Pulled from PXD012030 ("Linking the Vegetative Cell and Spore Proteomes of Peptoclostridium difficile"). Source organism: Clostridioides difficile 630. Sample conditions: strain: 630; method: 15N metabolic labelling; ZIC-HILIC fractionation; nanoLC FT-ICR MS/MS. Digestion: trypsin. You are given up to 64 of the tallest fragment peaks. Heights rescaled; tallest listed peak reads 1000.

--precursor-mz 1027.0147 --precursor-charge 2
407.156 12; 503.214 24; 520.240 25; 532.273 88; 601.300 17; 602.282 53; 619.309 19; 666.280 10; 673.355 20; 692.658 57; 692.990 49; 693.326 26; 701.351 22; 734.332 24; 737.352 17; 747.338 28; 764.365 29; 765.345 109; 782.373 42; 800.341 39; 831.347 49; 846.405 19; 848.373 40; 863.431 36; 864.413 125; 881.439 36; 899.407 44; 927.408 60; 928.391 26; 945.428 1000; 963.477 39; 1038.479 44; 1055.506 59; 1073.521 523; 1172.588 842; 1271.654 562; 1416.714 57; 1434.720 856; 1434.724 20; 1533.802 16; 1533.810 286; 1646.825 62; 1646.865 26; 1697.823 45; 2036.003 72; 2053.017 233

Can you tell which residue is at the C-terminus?
Arginine [R].

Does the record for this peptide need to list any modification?
No, none to report.

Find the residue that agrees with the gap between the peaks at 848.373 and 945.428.
Subtraction gives 97.055, which matches the residue mass of proline (P) (97.053).

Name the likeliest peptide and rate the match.
NYELVYVVKPNSDEEVR
Probability: 0.99

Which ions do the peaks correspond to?
532.273 y(4) | 734.332 y(6) | 848.373 y(7) | 945.428 y(8) | 1073.521 y(9) | 1172.588 y(10) | 1271.654 y(11) | 1434.724 y(12) | 1533.802 y(13) | 1646.865 y(14) | 407.156 b(3) | 520.240 b(4) | 619.309 b(5) | 782.373 b(6) | 881.439 b(7) | 831.347 y(7)-NH3 | 927.408 y(8)-H2O | 1055.506 y(9)-H2O | 1416.714 y(12)-H2O | 503.214 b(4)-NH3 | 601.300 b(5)-H2O | 602.282 b(5)-NH3 | 764.365 b(6)-H2O | 765.345 b(6)-NH3 | 863.431 b(7)-H2O | 864.413 b(7)-NH3 | 963.477 b(8)-NH3 | 2053.017 p

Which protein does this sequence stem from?
Small ribosomal subunit protein bS6 (rpsF, Q181R5), residues 3 to 19.

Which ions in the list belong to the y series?
y4, y6, y7, y8, y9, y10, y11, y12, y13 and y14.

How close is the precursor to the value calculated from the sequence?
Theory gives m/z 1027.0155; the error is then -0.7 ppm.

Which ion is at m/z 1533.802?
Assignment for m/z 1533.802: y(13), i.e. the last 13 residues (VYVVKPNSDEEVR), charge 1+.